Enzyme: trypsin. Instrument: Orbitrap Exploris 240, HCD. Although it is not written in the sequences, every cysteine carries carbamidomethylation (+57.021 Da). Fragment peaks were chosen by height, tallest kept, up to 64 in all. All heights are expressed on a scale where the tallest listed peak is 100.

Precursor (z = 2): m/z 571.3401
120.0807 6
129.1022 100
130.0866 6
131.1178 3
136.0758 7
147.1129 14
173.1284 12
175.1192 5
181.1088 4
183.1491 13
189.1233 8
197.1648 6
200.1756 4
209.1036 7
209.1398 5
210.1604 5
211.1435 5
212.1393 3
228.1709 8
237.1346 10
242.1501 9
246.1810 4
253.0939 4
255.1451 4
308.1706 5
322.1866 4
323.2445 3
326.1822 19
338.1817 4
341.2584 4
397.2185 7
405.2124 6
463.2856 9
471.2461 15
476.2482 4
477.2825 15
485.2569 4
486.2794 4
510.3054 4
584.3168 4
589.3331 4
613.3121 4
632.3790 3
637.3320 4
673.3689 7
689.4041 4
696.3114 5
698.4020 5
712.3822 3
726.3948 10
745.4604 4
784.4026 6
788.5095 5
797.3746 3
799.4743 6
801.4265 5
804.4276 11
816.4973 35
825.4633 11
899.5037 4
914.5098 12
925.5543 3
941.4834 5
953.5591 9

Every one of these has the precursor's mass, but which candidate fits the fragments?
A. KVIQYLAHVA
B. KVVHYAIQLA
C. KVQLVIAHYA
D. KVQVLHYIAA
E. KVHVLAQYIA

KVIQYLAHVA, option A. Compare the matched b and y ions: 14 for A, 3 for B, 3 for C, 2 for D and 2 for E.

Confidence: 0.99
Peaks accounted for: 136.0758 imm(Y), 189.1233 y2, 200.1756 a2, 210.1604 b2-H2O, 211.1435 b2-NH3, 228.1709 b2, 308.1706 y3-H2O, 322.1866 internal-LAH, 323.2445 b3-H2O, 326.1822 y3, 341.2584 b3, 397.2185 y4, 405.2124 internal-IQY, 476.2482 internal-QYLA, 477.2825 b8++, 510.3054 y5, 632.3790 b5, 673.3689 y6, 745.4604 b6, 784.4026 y7-NH3, 799.4743 b7-NH3, 801.4265 y7, 816.4973 b7, 914.5098 y8, 953.5591 b8